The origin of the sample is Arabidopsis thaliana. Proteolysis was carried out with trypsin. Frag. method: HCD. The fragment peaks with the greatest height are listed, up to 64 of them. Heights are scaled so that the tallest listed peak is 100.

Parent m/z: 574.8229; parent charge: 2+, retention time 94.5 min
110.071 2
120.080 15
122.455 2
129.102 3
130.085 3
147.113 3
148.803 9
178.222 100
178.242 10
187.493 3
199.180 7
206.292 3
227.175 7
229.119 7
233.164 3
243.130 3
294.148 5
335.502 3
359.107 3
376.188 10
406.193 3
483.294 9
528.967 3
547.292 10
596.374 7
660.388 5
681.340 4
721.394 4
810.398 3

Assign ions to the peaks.
y1 = 147.113 | y2 = 294.148 | y5 = 547.292 | b2 = 229.119 | b3 = 376.188 | y1-H2O = 129.102 | y1-NH3 = 130.085 | y5-CH4SO = 483.294 | y6-CH4SO = 596.374 | imm(F) = 120.080

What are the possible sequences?
LDFLIGPVM[Oxidation]K - high, 99%